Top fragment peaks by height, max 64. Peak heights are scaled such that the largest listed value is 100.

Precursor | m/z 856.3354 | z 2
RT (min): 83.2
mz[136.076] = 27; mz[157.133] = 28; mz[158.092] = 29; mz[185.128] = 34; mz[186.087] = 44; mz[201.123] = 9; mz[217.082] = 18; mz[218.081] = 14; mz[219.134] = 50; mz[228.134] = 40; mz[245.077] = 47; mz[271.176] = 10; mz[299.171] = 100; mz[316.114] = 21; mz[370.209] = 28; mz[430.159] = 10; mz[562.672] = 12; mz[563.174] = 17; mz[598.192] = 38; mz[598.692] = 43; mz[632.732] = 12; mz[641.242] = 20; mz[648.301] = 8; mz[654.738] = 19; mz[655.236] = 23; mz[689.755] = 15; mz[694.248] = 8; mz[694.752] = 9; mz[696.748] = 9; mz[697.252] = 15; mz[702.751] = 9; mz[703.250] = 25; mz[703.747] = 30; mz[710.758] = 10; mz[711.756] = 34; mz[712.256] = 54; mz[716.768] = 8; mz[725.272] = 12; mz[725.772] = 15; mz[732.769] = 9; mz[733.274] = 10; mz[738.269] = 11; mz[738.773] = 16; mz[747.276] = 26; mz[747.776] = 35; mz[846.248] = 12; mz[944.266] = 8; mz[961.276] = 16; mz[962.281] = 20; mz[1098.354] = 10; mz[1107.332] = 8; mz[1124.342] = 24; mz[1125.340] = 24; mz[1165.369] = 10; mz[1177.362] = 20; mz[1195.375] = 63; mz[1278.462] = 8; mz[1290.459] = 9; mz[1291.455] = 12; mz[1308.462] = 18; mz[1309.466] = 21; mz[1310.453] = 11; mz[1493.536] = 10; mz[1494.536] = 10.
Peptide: DEANSYLDYAINALS, carrying an iron(III) ion in place of three protons (+52.911 Da) at an undetermined site [90%]
Protein: C-phycocyanin alpha subunit (cpcA, Q54715)
Protein positions: 148-162
Observed mass: 1710.656 Da
Peak annotations: 136.076 = immonium Y, 201.123 = y2-H2O, 217.082 = a2, 219.134 = y2, 245.077 = b2, 299.171 = int(AIN), 316.114 = b3, 370.209 = int(AINA), 430.159 = b4, 961.276 = b8, 1124.342 = b9, 1125.340 = b9 iso1, 1177.362 = b10-H2O, 1195.375 = b10, 1290.459 = b11-H2O, 1291.455 = b11-H2O iso1, 1308.462 = b11, 1309.466 = b11 iso1, 1493.536 = b13, 1494.536 = b13 iso1

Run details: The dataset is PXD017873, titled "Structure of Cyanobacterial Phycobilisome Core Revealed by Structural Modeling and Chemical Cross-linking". The biological source of the sample is Synechocystis sp. PCC 6803 substr. GT-S. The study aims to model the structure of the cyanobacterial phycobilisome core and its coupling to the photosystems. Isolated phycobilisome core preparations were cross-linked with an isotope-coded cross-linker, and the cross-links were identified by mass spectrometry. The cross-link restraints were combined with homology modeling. Experimental condition: treatment: BS3 chemical cross-linking. Digestion protease: trypsin. Instrument used: Q Exactive HF.